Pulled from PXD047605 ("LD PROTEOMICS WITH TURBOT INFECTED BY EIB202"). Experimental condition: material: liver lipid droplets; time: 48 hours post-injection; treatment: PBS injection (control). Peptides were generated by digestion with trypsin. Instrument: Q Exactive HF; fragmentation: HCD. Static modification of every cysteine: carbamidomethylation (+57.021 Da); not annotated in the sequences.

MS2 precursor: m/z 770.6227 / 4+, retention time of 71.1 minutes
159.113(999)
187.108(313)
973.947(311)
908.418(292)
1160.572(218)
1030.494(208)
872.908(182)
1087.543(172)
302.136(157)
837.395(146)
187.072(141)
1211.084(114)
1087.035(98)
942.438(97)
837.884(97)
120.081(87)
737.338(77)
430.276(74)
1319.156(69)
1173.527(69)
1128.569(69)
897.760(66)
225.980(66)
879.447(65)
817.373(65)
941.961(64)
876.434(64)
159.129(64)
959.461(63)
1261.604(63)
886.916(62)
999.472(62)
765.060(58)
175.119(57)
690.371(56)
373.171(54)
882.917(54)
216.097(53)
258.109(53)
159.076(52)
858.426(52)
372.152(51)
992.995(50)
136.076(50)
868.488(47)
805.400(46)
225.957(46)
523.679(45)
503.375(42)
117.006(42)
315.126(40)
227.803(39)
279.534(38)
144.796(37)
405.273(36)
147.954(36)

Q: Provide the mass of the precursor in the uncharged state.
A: Neutral mass: 3078.462 Da; formula: (m/z − 1.00728) × 4.

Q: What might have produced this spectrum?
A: SVDAANTTFLLMAASIYHHEM[+15.9949]NTDAALR
Estimated confidence: confident

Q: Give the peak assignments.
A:
120.081 Imm-F
136.076 Imm-Y
159.076 internal AS
159.113 a2
175.119 y1
187.072 internal DA
187.108 b2
216.097 internal NT
258.109 internal DAA
302.136 b3
372.152 internal DAAN
373.171 b4
430.276 y4
737.338 y12++
837.395 y14++
872.908 y15++
908.418 y16++
973.947 y17++
1030.494 y18++
1087.035 b20++
1087.543 b20++ M+1
1128.569 y20-CH4SO++
1160.572 y20++
1173.527 y10
1211.084 y21++
1261.604 y22++

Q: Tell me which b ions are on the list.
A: b2, b3, b4 and b20.

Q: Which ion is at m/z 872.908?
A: m/z 872.908 is due to y15++, that is, the last 15 residues (ASIYHHEMNTDAALR), charge 2+.